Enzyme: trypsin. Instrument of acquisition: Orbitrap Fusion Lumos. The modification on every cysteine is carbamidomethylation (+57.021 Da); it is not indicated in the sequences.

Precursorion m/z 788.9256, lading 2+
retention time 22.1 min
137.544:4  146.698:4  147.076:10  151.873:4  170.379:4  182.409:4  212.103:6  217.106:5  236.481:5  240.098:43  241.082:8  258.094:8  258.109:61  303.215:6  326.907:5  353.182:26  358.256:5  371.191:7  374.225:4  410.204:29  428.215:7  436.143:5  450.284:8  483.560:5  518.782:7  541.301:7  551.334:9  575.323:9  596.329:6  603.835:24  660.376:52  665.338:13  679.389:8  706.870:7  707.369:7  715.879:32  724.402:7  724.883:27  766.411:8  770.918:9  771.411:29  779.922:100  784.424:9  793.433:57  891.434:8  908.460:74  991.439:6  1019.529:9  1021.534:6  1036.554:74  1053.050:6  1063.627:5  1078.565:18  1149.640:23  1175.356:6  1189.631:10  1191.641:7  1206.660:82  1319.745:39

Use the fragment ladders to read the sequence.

The 2+ precursor at m/z 788.9256 corresponds to a neutral mass of 1575.837 Da.

y series, read from the C-terminus, starting from water plus a proton (19.018):
y2 303.215: +284.197 = a mass that would fit K + R
y3 450.284: +147.069 = F
y4 551.334: +101.050 = T
y5 679.389: +128.055 = Q
y6 793.433: +114.044 = N
y7 908.460: +115.027 = D
y8 1036.554: +128.094 = K
y9 1149.640: +113.086 = L/I
y10 1206.660: +57.020 = G
y11 1319.745: +113.085 = L/I
Subtract the last y ion from the whole peptide (MH+): 257.10 = a mass that would fit A + W, or C(+57.02) + P, or E + Q

We read the b series from the N-terminus, starting from a proton (1.007):
b2 258.109: +257.102 = a mass that would fit A + W, or C(+57.02) + P, or E + Q
b3 371.191: +113.082 = L/I
b4 428.215: +57.024 = G
b5 541.301: +113.086 = L/I
b7 784.424: +243.123 = a mass that would fit D + K, or R + S

These steps get as far as (257.102 Da)LGLKDNQTF(284.197 Da), leaving the gaps open. Any L could be I.

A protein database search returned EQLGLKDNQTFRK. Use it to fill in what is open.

The gap of 257.102 is EQ, calculated 257.101.
The gap of 284.197 is RK, calculated 284.196.
Total: 1575.837 Da calculated, 1575.837 Da from the precursor.

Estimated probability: 99%
Identified fragments: {"b2-H2O": 240.098, "b2-NH3": 241.082, "b2": 258.109, "y2": 303.215, "b3-H2O": 353.182, "b3": 371.191, "b4-H2O": 410.204, "b4": 428.215, "y3": 450.284, "y8(2+)": 518.782, "b5": 541.301, "y4": 551.334, "y9(2+)": 575.323, "y10(2+)": 603.835, "y11(2+)": 660.376, "y5": 679.389, "b12-H2O(2+)": 706.870, "b12-H2O(2+) M+1": 707.369, "b12(2+)": 715.879, "y12(2+)": 724.402, "b7-H2O": 766.411, "prec-H2O(2+)": 779.922, "b7": 784.424, "y6": 793.433, "y7-NH3": 891.434, "y7": 908.460, "y8-NH3": 1019.529, "y8": 1036.554, "y9": 1149.640, "y10-NH3": 1189.631, "y10": 1206.660, "y11": 1319.745}